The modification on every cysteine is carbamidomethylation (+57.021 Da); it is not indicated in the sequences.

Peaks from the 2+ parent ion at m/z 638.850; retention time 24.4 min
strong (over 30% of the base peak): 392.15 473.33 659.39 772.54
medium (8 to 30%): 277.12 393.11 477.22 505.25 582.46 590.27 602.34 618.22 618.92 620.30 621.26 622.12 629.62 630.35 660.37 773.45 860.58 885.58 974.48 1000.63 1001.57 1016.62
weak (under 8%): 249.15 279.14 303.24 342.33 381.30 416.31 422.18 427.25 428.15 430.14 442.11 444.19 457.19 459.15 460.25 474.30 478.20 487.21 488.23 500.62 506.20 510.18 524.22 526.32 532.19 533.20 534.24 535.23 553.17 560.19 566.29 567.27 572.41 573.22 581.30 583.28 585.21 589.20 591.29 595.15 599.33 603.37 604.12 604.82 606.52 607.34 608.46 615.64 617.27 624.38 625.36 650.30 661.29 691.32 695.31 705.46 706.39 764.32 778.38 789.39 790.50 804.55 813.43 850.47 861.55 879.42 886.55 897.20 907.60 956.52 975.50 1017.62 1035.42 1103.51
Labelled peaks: 303.24 = y2; 416.31 = y3; 473.33 = y4; 602.34 = y5; 659.39 = y6; 772.54 = y7; 885.58 = y8; 1000.63 = y9; 582.46 = y10^2; 277.12 = b2; 392.15 = b3; 505.25 = b4; 618.22 = b5; 974.48 = b9; 487.21 = b4-H2O; 956.52 = b9-H2O; 249.15 = a2; 477.22 = a4; 393.11 = b3 iso1; 474.30 = y4 iso1; 506.20 = b4 iso1; 660.37 = y6 iso1; 773.45 = y7 iso1; 886.55 = y8 iso1; 975.50 = b9 iso1; 1001.57 = y9 iso1
Candidate peptides:
- LM[Dioxidation]DLLGEGLKR, fairly confident, 90%
PTMs: dioxidation on M2 | Molecular formula: C54H97N15O18S | Theoretical neutral mass: 1275.6857 Da | Cleavages seen: 9 of 10 | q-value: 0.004 | Protein match: Arginine--tRNA ligase, cytoplasmic (RARS1, P54136) | Protein's organism: Homo sapiens | Measured neutral mass: 1275.685 Da | Stretches of unproven order: K10-R11

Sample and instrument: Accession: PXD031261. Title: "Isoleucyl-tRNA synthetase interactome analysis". Source organism: Homo sapiens. Sample conditions: strain: HEK293T; material: cells; extract: anti-Flag affinity purification eluate, in-gel tryptic digest. Digestion enzyme: trypsin. The measurements used Orbitrap Fusion Lumos as the mass spectrometer and CID for fragmentation. Expect fragment mass errors of up to 0.5 m/z.